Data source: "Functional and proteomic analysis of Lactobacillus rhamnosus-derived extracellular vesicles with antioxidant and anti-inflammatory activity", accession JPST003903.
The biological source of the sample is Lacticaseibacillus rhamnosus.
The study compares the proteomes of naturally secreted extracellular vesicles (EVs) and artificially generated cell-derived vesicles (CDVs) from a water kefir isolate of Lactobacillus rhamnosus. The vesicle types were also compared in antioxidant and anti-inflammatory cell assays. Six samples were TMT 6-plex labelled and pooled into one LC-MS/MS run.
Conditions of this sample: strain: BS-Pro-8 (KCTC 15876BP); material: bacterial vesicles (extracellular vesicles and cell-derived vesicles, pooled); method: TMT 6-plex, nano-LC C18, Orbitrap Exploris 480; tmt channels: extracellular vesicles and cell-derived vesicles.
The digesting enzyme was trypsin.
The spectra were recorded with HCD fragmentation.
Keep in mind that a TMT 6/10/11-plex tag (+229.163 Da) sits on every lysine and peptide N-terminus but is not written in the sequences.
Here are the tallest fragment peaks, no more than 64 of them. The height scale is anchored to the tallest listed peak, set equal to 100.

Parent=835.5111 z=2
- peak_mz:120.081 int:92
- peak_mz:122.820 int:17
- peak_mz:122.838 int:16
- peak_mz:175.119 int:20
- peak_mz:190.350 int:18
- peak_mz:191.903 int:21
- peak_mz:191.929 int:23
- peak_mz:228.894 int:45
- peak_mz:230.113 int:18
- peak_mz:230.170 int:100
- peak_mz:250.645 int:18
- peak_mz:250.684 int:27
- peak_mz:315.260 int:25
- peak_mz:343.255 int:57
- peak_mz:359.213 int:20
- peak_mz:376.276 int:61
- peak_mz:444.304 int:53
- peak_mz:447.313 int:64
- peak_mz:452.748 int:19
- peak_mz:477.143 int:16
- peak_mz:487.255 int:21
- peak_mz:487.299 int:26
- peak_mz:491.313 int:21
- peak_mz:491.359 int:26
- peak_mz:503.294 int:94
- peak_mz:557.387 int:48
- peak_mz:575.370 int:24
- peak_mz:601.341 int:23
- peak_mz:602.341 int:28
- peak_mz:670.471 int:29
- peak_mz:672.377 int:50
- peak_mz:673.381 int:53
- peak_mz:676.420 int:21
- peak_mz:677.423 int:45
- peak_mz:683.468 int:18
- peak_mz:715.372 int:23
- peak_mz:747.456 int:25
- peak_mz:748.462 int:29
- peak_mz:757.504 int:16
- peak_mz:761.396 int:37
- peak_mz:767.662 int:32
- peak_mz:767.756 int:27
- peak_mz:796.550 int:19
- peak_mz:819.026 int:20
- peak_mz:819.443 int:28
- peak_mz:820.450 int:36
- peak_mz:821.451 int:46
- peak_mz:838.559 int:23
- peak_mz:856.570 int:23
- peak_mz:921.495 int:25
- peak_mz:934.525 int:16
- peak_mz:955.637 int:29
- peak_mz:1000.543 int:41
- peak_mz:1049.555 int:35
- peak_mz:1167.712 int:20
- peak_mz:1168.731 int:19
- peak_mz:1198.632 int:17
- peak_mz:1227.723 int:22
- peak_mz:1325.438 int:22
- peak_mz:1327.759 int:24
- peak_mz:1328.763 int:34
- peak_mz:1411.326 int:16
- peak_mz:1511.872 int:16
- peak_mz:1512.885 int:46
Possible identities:
1. LTLISVVPDINTR, 0.99
Explained intensity: 33%
Cleavages seen: 9 of 12
Residues the ladder does not order: P8-D9, I10-T12
Fragment annotation:
m/z 175.119: y1
m/z 230.170: intact tag
m/z 315.260: a1
m/z 343.255: b1
m/z 444.304: b2
m/z 503.294: y4
m/z 557.387: b3
m/z 670.471: b4
m/z 715.372: y6
m/z 757.504: b5
m/z 838.559: b6-H2O
m/z 856.570: b6
m/z 955.637: b7
m/z 1000.543: y9
m/z 1167.712: b9
m/z 1327.759: y12
m/z 1328.763: y12 M+1
Another precursor seems to contribute: ELEAFTQFGSDLDAATQAK (3+), giving y1 376.276, y2 447.313, y3 575.370, b3 601.341, b4 672.377, y4 676.420, y5 747.456, b5 819.443